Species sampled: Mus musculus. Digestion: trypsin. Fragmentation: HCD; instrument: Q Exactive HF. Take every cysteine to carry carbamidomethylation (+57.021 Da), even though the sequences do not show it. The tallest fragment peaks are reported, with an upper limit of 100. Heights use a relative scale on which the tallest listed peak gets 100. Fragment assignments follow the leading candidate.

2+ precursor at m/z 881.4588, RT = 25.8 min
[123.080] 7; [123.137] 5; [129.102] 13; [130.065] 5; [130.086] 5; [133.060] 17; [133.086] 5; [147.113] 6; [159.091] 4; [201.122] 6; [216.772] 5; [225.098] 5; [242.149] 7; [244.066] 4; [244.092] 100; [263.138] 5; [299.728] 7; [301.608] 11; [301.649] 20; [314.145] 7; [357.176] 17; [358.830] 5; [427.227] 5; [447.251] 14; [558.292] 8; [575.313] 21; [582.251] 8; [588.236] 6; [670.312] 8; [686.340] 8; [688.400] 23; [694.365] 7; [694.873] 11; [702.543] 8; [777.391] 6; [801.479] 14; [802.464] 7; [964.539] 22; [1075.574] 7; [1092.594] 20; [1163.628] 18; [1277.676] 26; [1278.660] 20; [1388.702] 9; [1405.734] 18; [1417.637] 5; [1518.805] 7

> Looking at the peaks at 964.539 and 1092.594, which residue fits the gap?
The interval measures 128.055 and matches glutamine (Q), residue mass 128.059.

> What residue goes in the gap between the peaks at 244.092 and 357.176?
The step is 113.084; leucine or isoleucine (L/I) has residue mass 113.084 and matches it.

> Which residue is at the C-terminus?
Lysine, symbol K.

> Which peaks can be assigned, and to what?
129.102	y1-H2O
130.086	y1-NH3
147.113	y1
242.149	internal QI
244.092	b2
314.145	internal QNA
357.176	b3
427.227	internal IQNA
447.251	y4
558.292	y5-NH3
575.313	y5
582.251	b5-NH3
670.312	b6
688.400	y6
694.365	y12-H2O++
694.873	y12-NH3++
801.479	y7
964.539	y8
1075.574	y9-NH3
1092.594	y9
1163.628	y10
1277.676	y11
1388.702	y12-NH3
1405.734	y12
1518.805	y13

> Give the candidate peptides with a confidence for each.
1. DQIQNAQYLLQNSVK: 0.99

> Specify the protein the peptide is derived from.
Heterogeneous nuclear ribonucleoprotein K (Hnrnpk, P61979), residues 442 to 456.